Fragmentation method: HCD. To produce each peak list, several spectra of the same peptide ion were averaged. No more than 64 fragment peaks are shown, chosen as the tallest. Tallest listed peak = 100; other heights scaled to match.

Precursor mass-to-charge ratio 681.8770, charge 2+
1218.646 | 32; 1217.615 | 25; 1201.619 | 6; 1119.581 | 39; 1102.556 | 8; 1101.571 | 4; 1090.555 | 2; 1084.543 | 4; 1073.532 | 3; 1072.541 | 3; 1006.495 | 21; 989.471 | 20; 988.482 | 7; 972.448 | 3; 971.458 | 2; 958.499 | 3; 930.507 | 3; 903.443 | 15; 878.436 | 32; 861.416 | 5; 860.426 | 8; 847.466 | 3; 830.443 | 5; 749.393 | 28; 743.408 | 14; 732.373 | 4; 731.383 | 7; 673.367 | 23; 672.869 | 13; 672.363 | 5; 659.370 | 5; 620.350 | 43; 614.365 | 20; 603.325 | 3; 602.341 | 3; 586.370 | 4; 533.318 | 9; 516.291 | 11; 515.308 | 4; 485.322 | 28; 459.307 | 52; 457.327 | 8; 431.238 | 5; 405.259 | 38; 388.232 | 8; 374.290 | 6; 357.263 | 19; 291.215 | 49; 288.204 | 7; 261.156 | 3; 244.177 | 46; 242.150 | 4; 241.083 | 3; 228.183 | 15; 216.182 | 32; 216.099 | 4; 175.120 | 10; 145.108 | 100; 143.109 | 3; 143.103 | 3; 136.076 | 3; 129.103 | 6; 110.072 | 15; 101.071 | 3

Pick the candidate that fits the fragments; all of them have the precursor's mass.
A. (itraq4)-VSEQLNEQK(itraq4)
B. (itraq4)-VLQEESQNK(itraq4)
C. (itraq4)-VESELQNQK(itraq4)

Answer: B, (itraq4)-VLQEESQNK(itraq4).

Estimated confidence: almost certain
Peak assignments: 101.071 is imm. Q | 145.108 is whole tag | 216.099 is int SQ | 216.182 is a1 | 242.150 is int LQ | 244.177 is b1 | 291.215 is y1 | 357.263 is b2 | 388.232 is y2-NH3 | 405.259 is y2 | 457.327 is a3 | 485.322 is b3 | 515.308 is y3-H2O | 516.291 is y3-NH3 | 533.318 is y3 | 586.370 is a4 | 602.341 is y4-H2O | 603.325 is y4-NH3 | 614.365 is b4 | 620.350 is y4 | 672.869 is parent-H2O 2+ | 673.367 is parent-NH3 2+ | 731.383 is y5-H2O | 732.373 is y5-NH3 | 743.408 is b5 | 749.393 is y5 | 830.443 is b6 | 860.426 is y6-H2O | 861.416 is y6-NH3 | 878.436 is y6 | 930.507 is a7 | 958.499 is b7 | 988.482 is y7-H2O | 989.471 is y7-NH3 | 1006.495 is y7 | 1072.541 is b8 | 1073.532 is b8 isotope | 1101.571 is y8-H2O | 1102.556 is y8-NH3 | 1119.581 is y8